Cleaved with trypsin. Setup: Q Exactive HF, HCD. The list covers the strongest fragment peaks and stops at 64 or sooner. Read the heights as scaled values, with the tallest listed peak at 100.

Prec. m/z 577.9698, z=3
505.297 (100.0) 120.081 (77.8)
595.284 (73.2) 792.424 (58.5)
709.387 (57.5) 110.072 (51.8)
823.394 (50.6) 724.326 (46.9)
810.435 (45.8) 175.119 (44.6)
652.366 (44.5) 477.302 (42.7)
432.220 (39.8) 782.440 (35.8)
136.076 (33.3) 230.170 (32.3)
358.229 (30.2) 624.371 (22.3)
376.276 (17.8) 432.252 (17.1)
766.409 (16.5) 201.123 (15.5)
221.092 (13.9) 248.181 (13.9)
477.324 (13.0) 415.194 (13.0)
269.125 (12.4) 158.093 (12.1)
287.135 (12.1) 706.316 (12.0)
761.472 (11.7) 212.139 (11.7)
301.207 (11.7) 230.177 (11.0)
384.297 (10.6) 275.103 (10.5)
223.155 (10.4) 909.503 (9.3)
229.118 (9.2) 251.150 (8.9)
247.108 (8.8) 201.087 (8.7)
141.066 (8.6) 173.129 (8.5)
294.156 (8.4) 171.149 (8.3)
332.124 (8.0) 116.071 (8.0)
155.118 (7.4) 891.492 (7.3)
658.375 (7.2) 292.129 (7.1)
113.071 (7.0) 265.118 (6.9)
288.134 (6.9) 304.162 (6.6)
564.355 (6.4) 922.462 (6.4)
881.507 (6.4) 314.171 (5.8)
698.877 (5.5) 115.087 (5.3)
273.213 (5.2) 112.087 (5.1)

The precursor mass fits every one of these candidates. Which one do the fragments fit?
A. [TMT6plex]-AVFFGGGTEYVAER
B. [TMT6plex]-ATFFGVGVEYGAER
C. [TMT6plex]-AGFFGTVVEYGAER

Chosen: C ([TMT6plex]-AGFFGTVVEYGAER). A count of matched b and y ions gives 3 for A, 8 for B and 14 for C.

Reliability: 99%
Ion assignments: y1 (175.12), y2 (304.16), y4 (432.22), y5 (595.28), y6 (724.33), y7 (823.39), y8 (922.46), b1 (301.21), b2 (358.23), b3 (505.30), b4 (652.37), b5 (709.39), b6 (810.44), b7 (909.50), y1-NH3 (158.09), y2-NH3 (287.14), y4-NH3 (415.19), y6-H2O (706.32), b6-H2O (792.42), b7-H2O (891.49), a1 (273.21), a3 (477.30), a4 (624.37), a6 (782.44), a7 (881.51), int(TV-CO) (173.13), int(AE) (201.09), int(TV) (201.12), int(YG) (221.09), int(VE) (229.12), int(YGA) (292.13), R-NH3 immonium (112.09), F immonium (120.08), Y immonium (136.08), tag ion (230.17)